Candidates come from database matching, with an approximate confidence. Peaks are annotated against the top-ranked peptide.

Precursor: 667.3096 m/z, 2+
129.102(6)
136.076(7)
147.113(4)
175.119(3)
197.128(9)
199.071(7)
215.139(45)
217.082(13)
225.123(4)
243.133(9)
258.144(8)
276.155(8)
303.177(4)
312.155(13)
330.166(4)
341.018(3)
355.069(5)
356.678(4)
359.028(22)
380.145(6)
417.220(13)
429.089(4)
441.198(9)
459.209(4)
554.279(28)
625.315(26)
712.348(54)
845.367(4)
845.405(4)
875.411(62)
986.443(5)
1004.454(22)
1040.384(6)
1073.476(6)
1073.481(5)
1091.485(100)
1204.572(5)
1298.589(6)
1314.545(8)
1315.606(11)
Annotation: y1 +R at 175.119, y2 +Q at 303.177, y3 +N at 417.220, y4 +H at 554.279, y5 +A at 625.315, y6 +S at 712.348, y6 2+ at 356.678, y7 +Y at 875.411, y8 +E at 1004.454, y9 +S at 1091.485, y10 +I at 1204.572, b2 +EI at 243.133, b3 +S at 330.166, b4 +E at 459.209, y8-H2O at 986.443, y9-H2O at 1073.476, b2-H2O at 225.123, b3-H2O at 312.155, b4-H2O at 441.198, a2 at 215.139, int. SE-H2O at 199.071, int. SE at 217.082, int. SEY at 380.145, immonium Y at 136.076
Top hit: EISEYSAHNQR, 99%
Chemical formula: C55H84N18O21 | Calculated mass: 1332.6058 Da | Error: -0.9 ppm | Bond coverage: 10 of 10 | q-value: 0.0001 | Residues the ladder does not order: none

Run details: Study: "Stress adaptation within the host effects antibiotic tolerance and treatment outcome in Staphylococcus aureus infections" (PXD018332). The sample is from Staphylococcus aureus. Recorded for this sample: extract: insoluble protein fraction, trypsin digest. Protease used: trypsin. The instrument in this experiment was Q Exactive.